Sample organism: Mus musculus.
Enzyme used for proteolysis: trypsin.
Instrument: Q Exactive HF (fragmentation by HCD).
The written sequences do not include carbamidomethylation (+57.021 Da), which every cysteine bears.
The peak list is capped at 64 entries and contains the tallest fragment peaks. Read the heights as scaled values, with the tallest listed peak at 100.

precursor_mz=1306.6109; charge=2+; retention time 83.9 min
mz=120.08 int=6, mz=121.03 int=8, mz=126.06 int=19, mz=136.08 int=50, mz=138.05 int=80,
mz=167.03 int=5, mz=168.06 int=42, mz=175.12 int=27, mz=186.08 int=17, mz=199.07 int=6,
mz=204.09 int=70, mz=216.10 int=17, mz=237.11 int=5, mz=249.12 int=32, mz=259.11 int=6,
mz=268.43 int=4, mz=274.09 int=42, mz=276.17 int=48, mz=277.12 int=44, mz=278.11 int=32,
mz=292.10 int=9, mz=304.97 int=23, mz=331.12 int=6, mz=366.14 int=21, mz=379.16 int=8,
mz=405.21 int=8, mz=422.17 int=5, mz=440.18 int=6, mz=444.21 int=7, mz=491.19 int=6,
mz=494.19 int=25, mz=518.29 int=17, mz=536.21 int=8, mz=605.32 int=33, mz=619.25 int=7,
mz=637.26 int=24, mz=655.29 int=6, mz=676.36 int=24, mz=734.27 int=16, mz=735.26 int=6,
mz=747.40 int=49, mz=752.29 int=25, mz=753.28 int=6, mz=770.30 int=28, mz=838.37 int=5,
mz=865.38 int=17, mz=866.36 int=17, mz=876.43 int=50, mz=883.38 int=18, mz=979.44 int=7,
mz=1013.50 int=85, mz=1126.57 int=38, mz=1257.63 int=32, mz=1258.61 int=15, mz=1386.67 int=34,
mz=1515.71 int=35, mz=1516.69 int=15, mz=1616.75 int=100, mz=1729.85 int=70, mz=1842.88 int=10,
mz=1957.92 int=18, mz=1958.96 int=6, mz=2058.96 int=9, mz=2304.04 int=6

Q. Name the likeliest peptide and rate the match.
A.
1. EFYNTDIITEEMLHEAASLETR - secure, 99%

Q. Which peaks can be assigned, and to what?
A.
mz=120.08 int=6 [immonium F], mz=121.03 int=8 [unknown], mz=126.06 int=19 [unknown], mz=136.08 int=50 [immonium Y], mz=138.05 int=80 [unknown],
mz=167.03 int=5 [unknown], mz=168.06 int=42 [unknown], mz=175.12 int=27 [y1], mz=186.08 int=17 [unknown], mz=199.07 int=6 [unknown],
mz=204.09 int=70 [unknown], mz=216.10 int=17 [internal NT], mz=237.11 int=5 [unknown], mz=249.12 int=32 [a2], mz=259.11 int=6 [b2-H2O],
mz=268.43 int=4 [unknown], mz=274.09 int=42 [unknown], mz=276.17 int=48 [y2], mz=277.12 int=44 [b2], mz=278.11 int=32 [internal YN],
mz=292.10 int=9 [unknown], mz=304.97 int=23 [unknown], mz=331.12 int=6 [internal NTD], mz=366.14 int=21 [unknown], mz=379.16 int=8 [internal YNT],
mz=405.21 int=8 [y3], mz=422.17 int=5 [b3-H2O], mz=440.18 int=6 [b3], mz=444.21 int=7 [internal NTDI], mz=491.19 int=6 [unknown],
mz=494.19 int=25 [internal YNTD], mz=518.29 int=17 [y4], mz=536.21 int=8 [b4-H2O], mz=605.32 int=33 [y5], mz=619.25 int=7 [unknown],
mz=637.26 int=24 [b5-H2O], mz=655.29 int=6 [unknown], mz=676.36 int=24 [y6], mz=734.27 int=16 [unknown], mz=735.26 int=6 [unknown],
mz=747.40 int=49 [y7], mz=752.29 int=25 [b6-H2O], mz=753.28 int=6 [b6-NH3], mz=770.30 int=28 [b6], mz=838.37 int=5 [unknown],
mz=865.38 int=17 [b7-H2O], mz=866.36 int=17 [b7-NH3], mz=876.43 int=50 [y8], mz=883.38 int=18 [b7], mz=979.44 int=7 [b8-NH3],
mz=1013.50 int=85 [y9], mz=1126.57 int=38 [y10], mz=1257.63 int=32 [y11], mz=1258.61 int=15 [unknown], mz=1386.67 int=34 [y12],
mz=1515.71 int=35 [y13], mz=1516.69 int=15 [unknown], mz=1616.75 int=100 [y14], mz=1729.85 int=70 [y15], mz=1842.88 int=10 [unknown],
mz=1957.92 int=18 [y17], mz=1958.96 int=6 [unknown], mz=2058.96 int=9 [y18], mz=2304.04 int=6 [unknown]

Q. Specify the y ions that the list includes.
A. y1, y2, y3, y4, y5, y6, y7, y8, y9, y10, y11, y12, y13, y14, y15, y17 and y18.

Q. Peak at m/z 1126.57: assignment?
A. The peak at m/z 1126.57 is y10: the last 10 residues (LHEAASLETR), charge 1+.

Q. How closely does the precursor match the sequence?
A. The deviation from the calculated m/z of 1306.6129 is -1.5 ppm.